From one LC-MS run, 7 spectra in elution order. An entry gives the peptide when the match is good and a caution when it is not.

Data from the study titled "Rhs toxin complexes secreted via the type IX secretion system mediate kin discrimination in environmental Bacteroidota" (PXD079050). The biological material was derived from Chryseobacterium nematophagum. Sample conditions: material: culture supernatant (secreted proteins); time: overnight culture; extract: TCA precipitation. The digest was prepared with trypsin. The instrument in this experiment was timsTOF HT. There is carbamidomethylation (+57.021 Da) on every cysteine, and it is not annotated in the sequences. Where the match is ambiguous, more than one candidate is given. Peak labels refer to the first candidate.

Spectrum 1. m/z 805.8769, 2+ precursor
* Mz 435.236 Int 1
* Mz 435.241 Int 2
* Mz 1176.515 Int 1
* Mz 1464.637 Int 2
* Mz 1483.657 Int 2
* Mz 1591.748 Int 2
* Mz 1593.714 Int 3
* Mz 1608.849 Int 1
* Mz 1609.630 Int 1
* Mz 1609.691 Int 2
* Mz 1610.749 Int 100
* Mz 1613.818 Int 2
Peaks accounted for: y3 +CKK (435.24) | b11 (1176.52) | b13 +CK (1464.64) | prec (1610.75)
Best match: LRNQ(deam)TGAGMMDCKK
Confidence in the match: unlikely
Other candidates: LRN(deam)QTGAGMMDCKK - unlikely
Localization is not certain.

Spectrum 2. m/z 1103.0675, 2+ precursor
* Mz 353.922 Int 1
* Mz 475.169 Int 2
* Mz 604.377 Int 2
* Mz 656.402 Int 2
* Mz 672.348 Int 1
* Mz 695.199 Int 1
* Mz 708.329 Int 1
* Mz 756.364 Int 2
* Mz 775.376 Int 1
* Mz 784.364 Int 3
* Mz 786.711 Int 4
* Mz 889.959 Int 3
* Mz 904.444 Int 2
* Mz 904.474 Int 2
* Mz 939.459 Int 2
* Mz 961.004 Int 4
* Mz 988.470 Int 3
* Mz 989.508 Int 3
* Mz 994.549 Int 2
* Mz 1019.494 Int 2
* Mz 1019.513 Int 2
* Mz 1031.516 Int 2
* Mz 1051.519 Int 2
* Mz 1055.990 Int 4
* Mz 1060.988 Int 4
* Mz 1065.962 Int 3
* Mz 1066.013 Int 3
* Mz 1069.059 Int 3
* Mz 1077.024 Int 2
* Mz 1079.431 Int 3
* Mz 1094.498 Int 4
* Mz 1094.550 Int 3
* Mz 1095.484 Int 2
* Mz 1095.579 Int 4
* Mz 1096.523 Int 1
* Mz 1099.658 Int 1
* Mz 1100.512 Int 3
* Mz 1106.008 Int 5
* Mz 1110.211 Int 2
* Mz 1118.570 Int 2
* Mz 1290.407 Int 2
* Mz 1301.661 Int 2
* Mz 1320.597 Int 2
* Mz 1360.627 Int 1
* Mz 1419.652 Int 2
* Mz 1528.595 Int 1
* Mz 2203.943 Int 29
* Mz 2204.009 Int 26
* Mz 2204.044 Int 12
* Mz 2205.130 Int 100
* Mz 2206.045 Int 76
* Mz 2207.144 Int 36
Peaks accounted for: y5 (604.38) | y9 (904.47) | y10 +N(deam) (1019.49) | y11 +V (1118.57) | b6 (672.35) | b12 (1301.66) | prec-NH3++ (1094.55) | prec (2205.13)
Best match: VTIDKDNTTVVN(deam)GGGEESKIK
Confidence in the match: probable
Calculated monoisotopic mass: 2204.1172 Da; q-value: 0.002

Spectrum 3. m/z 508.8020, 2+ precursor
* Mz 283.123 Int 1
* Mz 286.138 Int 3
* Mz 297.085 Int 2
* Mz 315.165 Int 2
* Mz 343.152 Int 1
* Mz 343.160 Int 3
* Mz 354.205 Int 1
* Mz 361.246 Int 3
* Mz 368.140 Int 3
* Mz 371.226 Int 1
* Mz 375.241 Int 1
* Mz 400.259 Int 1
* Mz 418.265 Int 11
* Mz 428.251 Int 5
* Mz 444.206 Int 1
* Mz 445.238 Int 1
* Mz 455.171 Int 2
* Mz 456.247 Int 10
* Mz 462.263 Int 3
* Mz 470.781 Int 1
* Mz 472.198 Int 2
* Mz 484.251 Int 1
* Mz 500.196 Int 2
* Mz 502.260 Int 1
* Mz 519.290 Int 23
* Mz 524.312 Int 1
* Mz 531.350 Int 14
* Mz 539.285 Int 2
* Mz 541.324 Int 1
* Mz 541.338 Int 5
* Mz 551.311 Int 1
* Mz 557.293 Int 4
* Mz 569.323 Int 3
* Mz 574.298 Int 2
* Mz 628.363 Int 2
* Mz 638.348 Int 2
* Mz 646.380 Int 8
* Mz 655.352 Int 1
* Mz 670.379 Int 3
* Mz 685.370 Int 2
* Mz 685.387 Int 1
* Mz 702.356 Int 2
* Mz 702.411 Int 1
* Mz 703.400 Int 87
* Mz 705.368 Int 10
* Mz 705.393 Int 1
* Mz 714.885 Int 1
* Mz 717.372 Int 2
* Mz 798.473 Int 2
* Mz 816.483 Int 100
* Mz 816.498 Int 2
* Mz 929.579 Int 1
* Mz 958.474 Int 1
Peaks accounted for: y4 (418.27) | y5 +L (531.35) | y6 +N(deam) (646.38) | b3 +EKI (371.23) | b6 +N(deam)LA (670.38) | y4-H2O (400.26) | y6-H2O (628.36) | b3-NH3 (354.21)
Best match: EKIN(deam)LAVTK
Confidence in the match: possible

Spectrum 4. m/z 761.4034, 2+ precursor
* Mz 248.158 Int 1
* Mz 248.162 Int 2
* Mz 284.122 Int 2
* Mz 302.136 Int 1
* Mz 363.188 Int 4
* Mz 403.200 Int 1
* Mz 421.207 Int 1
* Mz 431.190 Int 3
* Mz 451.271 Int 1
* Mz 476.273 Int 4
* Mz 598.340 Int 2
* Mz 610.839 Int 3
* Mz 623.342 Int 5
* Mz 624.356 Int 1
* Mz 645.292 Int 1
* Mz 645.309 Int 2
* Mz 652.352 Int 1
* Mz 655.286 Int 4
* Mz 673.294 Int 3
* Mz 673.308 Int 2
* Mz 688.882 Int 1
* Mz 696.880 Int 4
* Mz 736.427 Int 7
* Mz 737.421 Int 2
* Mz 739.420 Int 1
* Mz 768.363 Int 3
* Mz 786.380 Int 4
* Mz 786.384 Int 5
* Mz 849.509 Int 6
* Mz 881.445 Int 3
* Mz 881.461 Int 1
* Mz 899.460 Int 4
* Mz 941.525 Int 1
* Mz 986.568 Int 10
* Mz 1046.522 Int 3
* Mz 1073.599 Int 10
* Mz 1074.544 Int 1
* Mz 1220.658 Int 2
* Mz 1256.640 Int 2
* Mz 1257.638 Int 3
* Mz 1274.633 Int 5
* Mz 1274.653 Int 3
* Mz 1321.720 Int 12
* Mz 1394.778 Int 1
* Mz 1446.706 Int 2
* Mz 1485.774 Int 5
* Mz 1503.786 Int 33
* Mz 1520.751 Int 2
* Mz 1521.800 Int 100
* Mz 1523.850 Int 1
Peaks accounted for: y2 +TK (248.16) | y3 +N(deam) (363.19) | y4 +L (476.27) | y5 +F (623.34) | y6 +L (736.43) | y7 +I (849.51) | y8 +H (986.57) | y9 +S (1073.60) | y10 +F (1220.66) | y10++ (610.84) | y11 +T (1321.72) | y12++ +A (696.88) | b3 +EAT (302.14) | b6 +FSH (673.29) | b7 +I (786.38) | b8 +L (899.46) | b9 +F (1046.52) | b11 +LN(deam) (1274.63) | y11-H2O++ (652.35) | b3-H2O (284.12) | b4-H2O (431.19) | b6-H2O (655.29) | b7-H2O (768.36) | b8-H2O (881.45) | b11-H2O (1256.64) | prec (1521.80)
Best match: EATFSHILFLN(deam)TK
Confidence in the match: confident
Calculated monoisotopic mass: 1520.7875 Da; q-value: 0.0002

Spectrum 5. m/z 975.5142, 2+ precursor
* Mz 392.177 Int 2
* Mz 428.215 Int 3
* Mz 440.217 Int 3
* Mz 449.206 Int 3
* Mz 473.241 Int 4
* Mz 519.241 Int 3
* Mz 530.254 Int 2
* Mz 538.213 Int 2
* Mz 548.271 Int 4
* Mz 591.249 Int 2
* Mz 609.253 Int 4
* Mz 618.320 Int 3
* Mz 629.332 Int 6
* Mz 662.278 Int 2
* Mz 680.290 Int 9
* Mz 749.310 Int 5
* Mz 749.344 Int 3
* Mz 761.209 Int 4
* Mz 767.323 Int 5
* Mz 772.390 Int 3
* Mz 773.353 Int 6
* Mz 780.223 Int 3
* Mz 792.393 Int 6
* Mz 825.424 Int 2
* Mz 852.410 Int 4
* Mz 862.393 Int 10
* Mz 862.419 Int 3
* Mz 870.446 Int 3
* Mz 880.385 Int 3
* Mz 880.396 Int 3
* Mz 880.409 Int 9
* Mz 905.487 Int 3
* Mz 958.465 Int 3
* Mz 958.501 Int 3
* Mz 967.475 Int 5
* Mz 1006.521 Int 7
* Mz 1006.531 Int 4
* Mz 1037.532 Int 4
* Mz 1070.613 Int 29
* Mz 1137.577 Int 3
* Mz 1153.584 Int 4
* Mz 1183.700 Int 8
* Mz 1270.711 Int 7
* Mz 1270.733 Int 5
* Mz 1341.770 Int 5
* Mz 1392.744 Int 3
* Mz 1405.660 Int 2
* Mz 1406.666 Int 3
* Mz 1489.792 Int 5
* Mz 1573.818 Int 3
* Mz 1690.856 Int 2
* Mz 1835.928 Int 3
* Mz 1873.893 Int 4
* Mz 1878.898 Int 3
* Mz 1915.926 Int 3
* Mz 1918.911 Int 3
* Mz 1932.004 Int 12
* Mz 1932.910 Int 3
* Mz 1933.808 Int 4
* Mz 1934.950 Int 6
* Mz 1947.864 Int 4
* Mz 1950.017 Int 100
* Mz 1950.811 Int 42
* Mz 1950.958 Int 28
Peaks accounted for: y10 (1070.61) | y11 +I (1183.70) | y12 +S (1270.73) | y13 +A (1341.77) | b5 (538.21) | b6 +A (609.25) | b7 +A (680.29) | b8 +S (767.32) | b9 +I (880.41) | b6-H2O (591.25) | b7-H2O (662.28) | b8-H2O (749.31) | b9-H2O (862.39) | a9 (852.41) | prec (1950.02)
Best match: YGN(deam)TTAASIPIALSEAIEK
Confidence in the match: probable
Calculated monoisotopic mass: 1948.9993 Da; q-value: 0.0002

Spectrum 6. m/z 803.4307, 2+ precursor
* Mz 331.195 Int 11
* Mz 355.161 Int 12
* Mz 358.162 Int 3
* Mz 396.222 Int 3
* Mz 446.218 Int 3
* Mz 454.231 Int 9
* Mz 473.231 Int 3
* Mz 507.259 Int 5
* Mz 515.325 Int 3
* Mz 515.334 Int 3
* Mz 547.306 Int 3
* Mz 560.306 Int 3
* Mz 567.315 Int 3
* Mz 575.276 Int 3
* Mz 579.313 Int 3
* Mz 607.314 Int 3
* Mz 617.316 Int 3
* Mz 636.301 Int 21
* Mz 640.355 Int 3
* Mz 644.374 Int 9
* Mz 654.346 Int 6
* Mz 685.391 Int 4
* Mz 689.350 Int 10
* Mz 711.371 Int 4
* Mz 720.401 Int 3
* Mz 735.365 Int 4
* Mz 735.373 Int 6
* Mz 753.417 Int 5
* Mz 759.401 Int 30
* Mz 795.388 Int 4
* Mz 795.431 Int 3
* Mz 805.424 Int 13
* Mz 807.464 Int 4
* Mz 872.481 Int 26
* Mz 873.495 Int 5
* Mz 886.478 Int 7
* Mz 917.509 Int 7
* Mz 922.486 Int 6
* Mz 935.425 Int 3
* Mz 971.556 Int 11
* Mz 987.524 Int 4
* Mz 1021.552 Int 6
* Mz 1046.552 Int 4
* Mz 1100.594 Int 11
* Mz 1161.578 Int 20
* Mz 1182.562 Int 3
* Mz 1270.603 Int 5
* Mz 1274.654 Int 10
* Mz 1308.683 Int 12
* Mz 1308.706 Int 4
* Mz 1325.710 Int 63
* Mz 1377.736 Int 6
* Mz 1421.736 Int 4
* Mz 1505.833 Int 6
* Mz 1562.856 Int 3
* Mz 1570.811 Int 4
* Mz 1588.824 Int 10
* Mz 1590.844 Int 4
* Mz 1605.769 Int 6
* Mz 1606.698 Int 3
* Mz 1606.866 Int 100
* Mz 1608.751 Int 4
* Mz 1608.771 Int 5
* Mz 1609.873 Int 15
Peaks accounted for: y3 +PSK (331.20) | y5 +FT (579.31) | y8 +LPQ (917.51) | y9 +Q(deam) (1046.55) | y10 +D (1161.58) | y11 +I (1274.65) | y12 +F (1421.74) | y12++ (711.37) | b5 (560.31) | b6 +Q(deam) (689.35)
Best match: IAFIDQ(deam)LPQFTPSK
Confidence in the match: probable
Calculated monoisotopic mass: 1604.8450 Da; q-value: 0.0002

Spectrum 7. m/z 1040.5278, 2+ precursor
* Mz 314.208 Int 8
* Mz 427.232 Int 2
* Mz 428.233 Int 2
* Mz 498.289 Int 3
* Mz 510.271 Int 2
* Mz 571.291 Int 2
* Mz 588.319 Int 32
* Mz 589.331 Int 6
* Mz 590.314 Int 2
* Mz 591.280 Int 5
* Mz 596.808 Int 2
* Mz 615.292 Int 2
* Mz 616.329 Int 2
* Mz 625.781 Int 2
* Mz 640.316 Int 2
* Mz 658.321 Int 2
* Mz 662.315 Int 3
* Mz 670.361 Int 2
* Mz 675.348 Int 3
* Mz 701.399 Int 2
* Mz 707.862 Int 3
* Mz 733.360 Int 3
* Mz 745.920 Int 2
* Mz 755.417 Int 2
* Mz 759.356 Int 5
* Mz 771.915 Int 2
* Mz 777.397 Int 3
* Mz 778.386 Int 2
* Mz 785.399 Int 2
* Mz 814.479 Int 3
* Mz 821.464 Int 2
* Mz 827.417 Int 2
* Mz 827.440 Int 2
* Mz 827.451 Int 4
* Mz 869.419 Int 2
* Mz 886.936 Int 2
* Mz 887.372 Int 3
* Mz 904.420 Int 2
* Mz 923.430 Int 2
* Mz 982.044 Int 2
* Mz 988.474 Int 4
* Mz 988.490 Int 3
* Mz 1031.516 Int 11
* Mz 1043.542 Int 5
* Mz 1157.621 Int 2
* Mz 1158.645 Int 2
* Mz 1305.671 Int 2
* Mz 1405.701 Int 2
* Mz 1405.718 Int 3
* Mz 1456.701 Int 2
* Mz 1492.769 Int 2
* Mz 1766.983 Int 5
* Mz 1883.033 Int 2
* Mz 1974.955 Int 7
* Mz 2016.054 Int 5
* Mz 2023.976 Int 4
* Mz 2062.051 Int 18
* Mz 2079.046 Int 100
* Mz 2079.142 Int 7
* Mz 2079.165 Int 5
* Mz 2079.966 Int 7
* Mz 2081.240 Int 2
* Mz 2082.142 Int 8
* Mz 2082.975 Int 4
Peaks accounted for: y5 (588.32) | y6 +I (701.40) | y7 +L (814.48) | y10 +IN(deam)D (1157.62) | y12 +TM(ox) (1405.70) | y14++ +TF (827.42) | b4 (427.23) | b6 +TF (675.35) | b8 +TM(ox) (923.43) | y5-NH3 (571.29) | b5-H2O (510.27) | b6-NH3 (658.32) | b7-NH3 (759.36) | prec-H2O++ (1031.52)
Best match: QGLQTFTM(ox)IN(deam)DLIPNMVK
Confidence in the match: likely